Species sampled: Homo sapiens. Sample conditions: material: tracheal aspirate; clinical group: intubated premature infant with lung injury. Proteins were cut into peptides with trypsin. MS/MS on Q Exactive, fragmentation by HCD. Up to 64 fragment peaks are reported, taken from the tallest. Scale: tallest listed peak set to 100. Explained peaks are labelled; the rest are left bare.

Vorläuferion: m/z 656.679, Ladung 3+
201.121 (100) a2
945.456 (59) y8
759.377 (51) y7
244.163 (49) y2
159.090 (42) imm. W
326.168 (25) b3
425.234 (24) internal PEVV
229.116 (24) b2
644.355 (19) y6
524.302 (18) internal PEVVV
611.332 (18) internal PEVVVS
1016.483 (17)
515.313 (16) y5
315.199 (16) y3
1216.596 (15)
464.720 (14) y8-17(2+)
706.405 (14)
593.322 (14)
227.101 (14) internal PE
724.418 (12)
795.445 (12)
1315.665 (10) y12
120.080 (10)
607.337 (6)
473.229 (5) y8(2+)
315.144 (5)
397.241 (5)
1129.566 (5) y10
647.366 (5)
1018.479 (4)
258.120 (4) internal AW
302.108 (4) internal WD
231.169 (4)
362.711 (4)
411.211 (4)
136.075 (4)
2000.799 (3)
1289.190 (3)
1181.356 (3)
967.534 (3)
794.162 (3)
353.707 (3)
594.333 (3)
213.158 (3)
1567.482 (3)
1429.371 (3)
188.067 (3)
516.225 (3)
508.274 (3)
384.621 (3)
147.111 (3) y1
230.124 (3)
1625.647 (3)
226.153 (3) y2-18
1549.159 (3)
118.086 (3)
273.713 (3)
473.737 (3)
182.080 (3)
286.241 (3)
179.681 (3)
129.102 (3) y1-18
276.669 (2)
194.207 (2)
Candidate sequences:
1) DIPEVVVSLAWDESLAPK, 0.95
Formula: C90H142N20O29; Intensity explained: 72%; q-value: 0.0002; Precursor neutral mass: 1967.015 Da; Termini: one end was not made by the enzyme